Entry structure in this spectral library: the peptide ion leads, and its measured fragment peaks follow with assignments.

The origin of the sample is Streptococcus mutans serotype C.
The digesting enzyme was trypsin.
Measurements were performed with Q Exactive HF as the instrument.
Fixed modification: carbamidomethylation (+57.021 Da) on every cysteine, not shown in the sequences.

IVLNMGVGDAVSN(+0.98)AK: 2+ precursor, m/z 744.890
120.08	29	?
129.10	198	y1-H2O
130.09	96	y1-NH3
136.08	104	?
147.11	132	y1
170.09	37	?
175.12	28	?
183.11	119	?
185.16	999	a2
185.18	44	?
199.18	42	?
200.14	93	y2-H2O
211.11	95	?
213.16	798	b2
218.15	367	y2
223.11	146	?
228.13	384	LN internal
244.09	35	GDA internal
246.09	109	NM internal
251.18	32	?
282.18	26	?
288.14	27	MGV internal
297.16	33	?
303.11	42	NMG internal
315.16	47	y3-H2O
326.24	89	b3
327.20	125	VLN internal
333.18	211	y3
341.22	87	?
343.16	41	VGDA internal
359.17	76	LNM internal
385.16	38	?
395.27	33	?
399.17	50	?
400.18	46	?
402.19	51	y4-H2O
420.21	376	y4
423.26	26	b4-NH3
440.29	107	b4
458.24	30	VLNM internal
498.23	36	?
515.26	29	?
519.28	108	y5
545.22	35	?
571.32	32	b5
590.32	205	y6
611.32	29	b6-NH3
644.29	32	?
701.31	138	?
705.33	37	y7
706.33	28	?
761.36	27	?
762.36	574	y8
861.43	141	y9
917.45	38	?
918.45	522	y10
1003.47	29	?
1005.56	82	?
1049.50	205	y11
1146.52	33	y12-NH3
1163.54	185	y12
1259.59	28	y13-NH3
1276.63	153	y13
1277.61	141	?
Confidence: firm, 99%